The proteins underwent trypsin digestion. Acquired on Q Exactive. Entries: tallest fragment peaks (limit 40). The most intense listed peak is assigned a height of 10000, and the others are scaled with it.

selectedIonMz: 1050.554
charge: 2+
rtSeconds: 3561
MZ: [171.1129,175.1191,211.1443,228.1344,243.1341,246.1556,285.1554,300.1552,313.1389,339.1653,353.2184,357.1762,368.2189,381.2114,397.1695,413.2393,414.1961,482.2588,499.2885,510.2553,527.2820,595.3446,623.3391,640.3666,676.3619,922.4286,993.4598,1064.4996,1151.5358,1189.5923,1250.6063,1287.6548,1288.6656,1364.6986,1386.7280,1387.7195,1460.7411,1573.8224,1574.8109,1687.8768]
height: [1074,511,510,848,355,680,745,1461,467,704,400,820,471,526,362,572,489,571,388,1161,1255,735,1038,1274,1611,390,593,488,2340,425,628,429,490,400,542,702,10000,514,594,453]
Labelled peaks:
175.1191 → y1
246.1556 → y2
676.3619 → y6
922.4286 → y8
993.4598 → y9
1064.4996 → y10
1151.5358 → y11
1250.6063 → y12
1460.7411 → y14
1573.8224 → y15
1687.8768 → y16
171.1129 → b2
300.1552 → b3
413.2393 → b4
527.2820 → b5
640.3666 → b6
510.2553 → b5-17
623.3391 → b6-17
499.2885 → a5
211.1443 → int. IP
228.1344 → int. LN
243.1341 → int. IE
339.1653 → int. ELN-18
357.1762 → int. ELN
Best match: GIELNIPLVSAAMDTVTEAR
ID confidence: 99%
Close rivals: n/a
Modifications: none
Theoretical neutral mass: 2099.0933 Da
Explained intensity: 78%
Measured neutral mass: 2099.093 Da